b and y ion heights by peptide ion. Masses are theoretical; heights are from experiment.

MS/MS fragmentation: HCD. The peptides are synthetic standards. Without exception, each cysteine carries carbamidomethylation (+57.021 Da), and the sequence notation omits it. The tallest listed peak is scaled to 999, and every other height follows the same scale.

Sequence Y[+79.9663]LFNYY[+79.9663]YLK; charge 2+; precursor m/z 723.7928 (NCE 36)
(147.113, 969) [y1] (260.197, 270) [y2]
(357.121, 549) [b2] (423.260, 739) [y3]
(666.290, 919) [y4] (829.353, 999) [y5]
(943.396, 859) [y6] (1090.464, 869) [y7]

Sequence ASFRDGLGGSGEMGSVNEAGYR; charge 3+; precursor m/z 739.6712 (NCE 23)
(175.119, 120) [y1] (338.182, 60) [y2]
(355.167, 40) [y6^2] (395.204, 300) [y3]
(404.701, 50) [y7^2] (462.246, 60) [b4]
(466.241, 310) [y4] (474.730, 70) [b10^2]
(476.728, 60) [y9^2] (503.241, 80) [b11^2]
(542.248, 170) [y10^2] (567.762, 420) [b12^2]
(595.283, 330) [y5] (633.283, 190) [b13^2]
(634.294, 160) [b6] (635.280, 40) [y12^2]
(661.793, 80) [b14^2] (678.796, 70) [y13^2]
(705.309, 120) [b15^2] (709.326, 899) [y6]
(747.378, 250) [b7] (804.400, 80) [b8]
(808.395, 330) [y7] (861.421, 140) [b9]
(876.386, 40) [b18^2] (895.427, 370) [y8]
(948.453, 120) [b10] (952.448, 999) [y9]
(1005.475, 130) [b11] (1083.489, 350) [y10]
(1134.517, 420) [b12] (1212.531, 50) [y11]
(1265.558, 50) [b13]

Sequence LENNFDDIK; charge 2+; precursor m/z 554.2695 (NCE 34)
(147.113, 430) [y1] (243.134, 719) [b2]
(260.197, 739) [y2] (357.177, 50) [b3]
(375.224, 290) [y3] (471.220, 30) [b4]
(490.251, 340) [y4] (618.288, 20) [b5]
(637.319, 320) [y5] (751.362, 260) [y6]
(865.405, 999) [y7] (994.448, 390) [y8]

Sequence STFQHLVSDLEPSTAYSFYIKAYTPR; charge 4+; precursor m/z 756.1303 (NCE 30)
(175.119, 40) [y1] (189.087, 50) [b2]
(272.172, 50) [y2] (368.211, 20) [y6^2]
(373.219, 30) [y3] (407.216, 10) [b7^2]
(506.285, 10) [y8^2] (508.246, 110) [b9^2]
(536.283, 80) [y4] (564.788, 50) [b10^2]
(579.819, 30) [y9^2] (588.970, 509) [y15^3]
(601.273, 70) [b5] (607.320, 190) [y5]
(623.335, 80) [y10^2] (629.309, 20) [b11^2]
(704.867, 160) [y11^2] (714.357, 180) [b6]
(735.415, 180) [y6] (740.385, 190) [y12^2]
(790.909, 230) [y13^2] (813.425, 220) [b7]
(834.425, 290) [y14^2] (848.499, 110) [y7]
(882.951, 999) [y15^2] (896.122, 30) [y23^3]
(900.457, 60) [b8] (917.450, 20) [b24^3]
(947.473, 70) [y16^2] (1011.562, 90) [y8]
(1015.484, 320) [b9] (1128.568, 140) [b10]
(1158.631, 60) [y9] (1245.663, 110) [y10]
(1257.611, 260) [b11] (1408.726, 40) [y11]

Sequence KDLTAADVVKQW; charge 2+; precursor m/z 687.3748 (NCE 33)
(205.097, 387) [y1] (244.129, 805) [b2]
(333.156, 773) [y2] (357.213, 580) [b3]
(358.185, 32) [b7^2] (423.229, 32) [y7^2]
(458.261, 129) [b4] (461.251, 999) [y3]
(521.301, 64) [b10^2] (529.298, 354) [b5]
(560.319, 226) [y4] (585.330, 644) [b11^2]
(600.335, 354) [b6] (659.388, 97) [y5]
(715.362, 773) [b7] (774.414, 97) [y6]
(814.430, 902) [b8] (845.452, 97) [y7]
(913.499, 902) [b9] (916.489, 97) [y8]
(1017.536, 97) [y9] (1041.594, 387) [b10]
(1130.620, 64) [y10] (1245.647, 64) [y11]

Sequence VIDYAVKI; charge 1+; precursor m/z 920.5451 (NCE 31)
(213.160, 170) [b2] (260.197, 783) [y2]
(328.187, 829) [b3] (359.265, 307) [y3]
(430.302, 182) [y4] (491.250, 397) [b4]
(562.287, 999) [b5] (593.366, 216) [y5]
(661.356, 216) [b6] (708.393, 102) [y6]
(789.451, 45) [b7]

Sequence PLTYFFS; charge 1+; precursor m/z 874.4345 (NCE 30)
(211.144, 539) [b2] (253.118, 200) [y2]
(312.192, 999) [b3] (400.187, 50) [y3]
(475.255, 400) [b4] (622.324, 180) [b5]

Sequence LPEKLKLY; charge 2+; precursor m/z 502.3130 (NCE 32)
(182.081, 190) [y1] (211.144, 40) [b2]
(295.165, 80) [y2] (340.187, 10) [b3]
(355.234, 180) [b6^2] (411.776, 40) [b7^2]
(423.260, 70) [y3] (445.771, 999) [y7^2]
(468.282, 90) [b4] (536.344, 60) [y4]
(581.366, 40) [b5] (664.439, 100) [y5]
(709.461, 160) [b6] (793.482, 130) [y6]
(822.545, 30) [b7] (890.535, 150) [y7]

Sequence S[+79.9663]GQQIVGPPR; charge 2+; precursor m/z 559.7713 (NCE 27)
(175.119, 60) [y1] (272.172, 30) [y2]
(353.086, 150) [b3] (369.224, 310) [y3]
(383.732, 40) [y7^2] (426.246, 999) [y4]
(476.272, 20) [y9^2] (481.144, 240) [b4]
(525.314, 819) [y5] (594.228, 190) [b5]
(638.398, 390) [y6] (693.297, 30) [b6]
(766.457, 829) [y7]

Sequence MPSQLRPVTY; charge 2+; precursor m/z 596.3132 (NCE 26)
(182.081, 170) [y1] (229.101, 90) [b2]
(283.129, 210) [y2] (316.133, 60) [b3]
(444.191, 50) [b4] (455.252, 70) [b8^2]
(479.250, 140) [y4] (482.267, 30) [y8^2]
(505.776, 240) [b9^2] (530.793, 999) [y9^2]
(557.275, 40) [b5] (635.351, 150) [y5]
(713.376, 150) [b6] (748.435, 220) [y6]
(876.494, 150) [y7] (909.497, 170) [b8]
(963.526, 500) [y8] (1010.545, 80) [b9]
(1060.579, 420) [y9]

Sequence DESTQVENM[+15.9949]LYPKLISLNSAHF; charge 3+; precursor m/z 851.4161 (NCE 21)
(245.077, 333) [b2] (303.145, 48) [y2]
(332.109, 143) [b3] (433.157, 48) [b4]
(561.215, 190) [b5] (613.848, 761) [y11^2]
(660.284, 190) [b6] (695.380, 333) [y12^2]
(775.373, 95) [y7] (882.461, 238) [y15^2]
(888.457, 48) [y8] (946.982, 999) [y16^2]
(996.517, 809) [y17^2] (1060.546, 380) [y18^2]
(1111.070, 190) [y19^2] (1154.586, 285) [y20^2]
(1163.489, 48) [b10] (1326.552, 48) [b11]